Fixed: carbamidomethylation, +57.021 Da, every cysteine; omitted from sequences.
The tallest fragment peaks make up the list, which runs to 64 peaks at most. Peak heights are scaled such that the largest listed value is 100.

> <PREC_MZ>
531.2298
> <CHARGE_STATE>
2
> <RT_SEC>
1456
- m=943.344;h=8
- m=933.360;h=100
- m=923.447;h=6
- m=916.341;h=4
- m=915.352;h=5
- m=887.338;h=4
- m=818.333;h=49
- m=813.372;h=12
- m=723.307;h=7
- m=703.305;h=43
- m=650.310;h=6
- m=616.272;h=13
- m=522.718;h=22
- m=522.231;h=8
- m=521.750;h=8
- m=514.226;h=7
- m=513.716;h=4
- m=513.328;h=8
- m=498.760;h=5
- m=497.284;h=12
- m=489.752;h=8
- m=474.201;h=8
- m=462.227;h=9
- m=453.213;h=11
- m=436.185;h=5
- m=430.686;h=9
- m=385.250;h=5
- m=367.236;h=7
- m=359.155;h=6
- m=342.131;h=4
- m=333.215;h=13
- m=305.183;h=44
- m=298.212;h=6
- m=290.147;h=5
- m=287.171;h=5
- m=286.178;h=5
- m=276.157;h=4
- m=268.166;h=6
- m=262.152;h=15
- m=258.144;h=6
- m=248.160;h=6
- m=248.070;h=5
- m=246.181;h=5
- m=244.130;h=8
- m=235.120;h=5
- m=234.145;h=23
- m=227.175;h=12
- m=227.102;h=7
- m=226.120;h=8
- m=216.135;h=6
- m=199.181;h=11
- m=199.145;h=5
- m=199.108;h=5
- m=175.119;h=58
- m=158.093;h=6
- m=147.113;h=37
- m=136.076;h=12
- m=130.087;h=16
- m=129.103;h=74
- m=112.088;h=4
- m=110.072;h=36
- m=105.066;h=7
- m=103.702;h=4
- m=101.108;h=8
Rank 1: KDDSYYDR
Confidence: firm
Calculated monoisotopic mass: 1060.4462 Da
Error: -1.0 ppm
Backbone bonds with an ion: 7 of 7
Source protein: Nuclear receptor coactivator 5 (NCOA5, A0A8V0YKC6)
Position in protein: 292-299
What each peak is:
175.119	y(1)+
290.147	y(2)+
453.213	y(3)+
616.272	y(4)+
703.305	y(5)+
818.333	y(6)+
933.360	y(7)+
244.130	b(2)+
359.155	b(3)+
887.338	b(7)+
158.093	y(1)-NH3+
436.185	y(3)-NH3+
915.352	y(7)-H2O+
916.341	y(7)-NH3+
226.120	b(2)-H2O+
227.102	b(2)-NH3+
342.131	b(3)-NH3+
101.108	a(1)+
216.135	a(2)+
522.231	precursor-H2O++
522.718	precursor-NH3++
112.088	immonium R-NH3
136.076	immonium Y

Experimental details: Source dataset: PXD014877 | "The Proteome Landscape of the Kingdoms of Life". Sample details: organism: Gallus gallus; fraction: high-pH fraction 7. The sample was digested using trypsin. Precursors were fragmented using HCD; instrument: Q Exactive.